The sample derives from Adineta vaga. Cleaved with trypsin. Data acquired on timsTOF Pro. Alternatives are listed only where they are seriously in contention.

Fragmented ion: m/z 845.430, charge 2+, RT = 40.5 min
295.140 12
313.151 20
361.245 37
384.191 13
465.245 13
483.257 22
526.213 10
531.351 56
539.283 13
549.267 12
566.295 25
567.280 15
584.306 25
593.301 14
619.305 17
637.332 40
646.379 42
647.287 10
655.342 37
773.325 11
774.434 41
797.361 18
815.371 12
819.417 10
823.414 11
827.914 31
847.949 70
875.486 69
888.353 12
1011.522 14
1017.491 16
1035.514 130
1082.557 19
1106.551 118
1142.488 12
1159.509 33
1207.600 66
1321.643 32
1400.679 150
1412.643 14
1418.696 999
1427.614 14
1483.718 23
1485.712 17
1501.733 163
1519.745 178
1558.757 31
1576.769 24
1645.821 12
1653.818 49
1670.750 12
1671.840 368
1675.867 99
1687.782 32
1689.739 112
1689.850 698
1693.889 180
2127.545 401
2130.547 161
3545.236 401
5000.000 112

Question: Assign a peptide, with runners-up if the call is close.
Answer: LGTPNTAC[Carbamidomethyl]TQDGLTIK
Conf.: 99%
Competing matches: n/a

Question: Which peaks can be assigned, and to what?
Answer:
  361.245 y3+
  531.351 y5+
  646.379 y6+
  774.434 y7+
  875.486 y8+
  1035.514 y9+
  1106.551 y10+
  1207.600 y11+
  1321.643 y12+
  1418.696 y13+
  1519.745 y14+
  1576.769 y15+
  483.257 b5+
  584.306 b6+
  655.342 b7+
  815.371 b8+
  1159.509 b11+
  1400.679 y13-H2O+
  1501.733 y14-H2O+
  1558.757 y15-H2O+
  465.245 b5-H2O+
  566.295 b6-H2O+
  567.280 b6-NH3+
  637.332 b7-H2O+
  797.361 b8-H2O+
  1142.488 b11-NH3+
  1412.643 b14-H2O+
  1689.850 precursor+
  295.140 internal TPN-H2O
  313.151 internal TPN
  384.191 internal PNTA

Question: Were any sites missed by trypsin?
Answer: The peptide contains none.

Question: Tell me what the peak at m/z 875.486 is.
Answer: Assignment for m/z 875.486: y8+, i.e. the last 8 residues (TQDGLTIK), charge 1+.

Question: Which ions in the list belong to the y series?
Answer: y3, y5, y6, y7, y8, y9, y10, y11, y12, y13, y14 and y15.